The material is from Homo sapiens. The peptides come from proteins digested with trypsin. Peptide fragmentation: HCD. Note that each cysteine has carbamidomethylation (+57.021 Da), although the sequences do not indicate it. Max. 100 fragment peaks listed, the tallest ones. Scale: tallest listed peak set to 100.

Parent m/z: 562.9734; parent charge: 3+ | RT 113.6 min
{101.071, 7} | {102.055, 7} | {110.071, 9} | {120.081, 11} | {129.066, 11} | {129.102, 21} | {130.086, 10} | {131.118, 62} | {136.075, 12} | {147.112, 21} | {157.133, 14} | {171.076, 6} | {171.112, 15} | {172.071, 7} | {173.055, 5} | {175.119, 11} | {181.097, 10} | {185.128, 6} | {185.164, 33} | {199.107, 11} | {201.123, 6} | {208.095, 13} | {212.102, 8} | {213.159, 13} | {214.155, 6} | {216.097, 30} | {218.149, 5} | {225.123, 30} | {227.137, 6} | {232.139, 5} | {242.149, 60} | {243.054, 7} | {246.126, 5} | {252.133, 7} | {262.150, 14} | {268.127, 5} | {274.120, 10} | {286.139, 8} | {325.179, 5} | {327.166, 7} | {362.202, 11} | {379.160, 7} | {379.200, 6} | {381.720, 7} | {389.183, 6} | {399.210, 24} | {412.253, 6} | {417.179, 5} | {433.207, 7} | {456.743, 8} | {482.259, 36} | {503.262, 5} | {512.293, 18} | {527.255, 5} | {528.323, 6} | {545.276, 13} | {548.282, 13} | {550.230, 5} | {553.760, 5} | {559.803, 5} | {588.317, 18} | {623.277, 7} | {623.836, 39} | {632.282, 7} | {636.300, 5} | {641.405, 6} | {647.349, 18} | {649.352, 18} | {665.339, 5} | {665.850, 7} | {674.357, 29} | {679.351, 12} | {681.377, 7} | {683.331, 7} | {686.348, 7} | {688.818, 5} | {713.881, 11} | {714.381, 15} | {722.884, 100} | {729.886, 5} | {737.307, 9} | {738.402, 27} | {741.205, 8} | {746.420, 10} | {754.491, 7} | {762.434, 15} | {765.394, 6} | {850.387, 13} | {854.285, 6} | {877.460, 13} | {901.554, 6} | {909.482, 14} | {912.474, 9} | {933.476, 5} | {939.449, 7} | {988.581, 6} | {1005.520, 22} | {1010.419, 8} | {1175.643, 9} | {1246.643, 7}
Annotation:
| m/z | ion |
|---|---|
| 175.119 | y1 |
| 262.150 | y2 |
| 399.210 | y3 |
| 512.293 | y4 |
| 649.352 | y5 |
| 325.179 | y5^2 |
| 762.434 | y6 |
| 381.720 | y6^2 |
| 877.460 | y7 |
| 1005.520 | y8 |
| 503.262 | y8^2 |
| 559.803 | y9^2 |
| 588.317 | y10^2 |
| 623.836 | y11^2 |
| 674.357 | y12^2 |
| 722.884 | y13^2 |
| 482.259 | y13^3 |
| 242.149 | b2 |
| 665.850 | y12-NH3^2 |
| 713.881 | y13-H2O^2 |
| 225.123 | b2-NH3 |
| 214.155 | a2 |
| 327.166 | QPT internal |
| 101.071 | Imm-Q |
| 110.071 | Imm-H |
| 714.381 | y13-H2O^2 iso1 |
Top hit: LQPTAGLQDLHIHSR as its M+1 isotope, very likely
Mods: none
Formula: C73H120N24O22
Monoisotopic mass: 1684.9009 Da
Bond coverage: 13 of 14
Taxon: Homo sapiens
Observed mass: 1685.898 Da (M+1 peak)